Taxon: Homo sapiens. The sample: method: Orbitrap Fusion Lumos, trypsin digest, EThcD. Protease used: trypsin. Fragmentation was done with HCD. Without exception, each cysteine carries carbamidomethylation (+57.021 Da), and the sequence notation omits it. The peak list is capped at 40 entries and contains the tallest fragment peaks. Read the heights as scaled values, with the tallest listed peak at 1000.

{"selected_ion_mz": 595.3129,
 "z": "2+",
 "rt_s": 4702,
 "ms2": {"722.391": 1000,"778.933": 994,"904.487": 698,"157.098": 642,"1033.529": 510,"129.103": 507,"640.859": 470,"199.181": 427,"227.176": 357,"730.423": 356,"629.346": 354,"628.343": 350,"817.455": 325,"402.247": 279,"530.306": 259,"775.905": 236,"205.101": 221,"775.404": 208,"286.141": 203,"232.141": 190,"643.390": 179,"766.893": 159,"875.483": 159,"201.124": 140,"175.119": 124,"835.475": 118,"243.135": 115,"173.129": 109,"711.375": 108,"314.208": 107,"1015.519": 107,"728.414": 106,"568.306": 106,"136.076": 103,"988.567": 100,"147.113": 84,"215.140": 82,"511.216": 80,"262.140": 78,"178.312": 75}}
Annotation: y9 at 904.49; b1 at 157.10; y10 at 1033.53; a1 at 129.10; y7 at 730.42; y8 at 817.46; y4 at 402.25; y5 at 530.31; b2 at 286.14; y2 at 232.14; y6 at 643.39; internal SL at 201.12; y1 at 175.12; internal SL-CO at 173.13
First choice: [Carbamyl]-IESSSLQGLGR
Confidence in the match: probable
Molecular formula: C48H84N16O19
Precursor error: +1.2 ppm
Backbone bonds with an ion: 9 of 10
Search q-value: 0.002
Protein: Pro-epidermal growth factor (EGF, P01133)
Location: 623-633
Measured neutral mass: 1188.611 Da
Residues the ladder does not order: G8-L9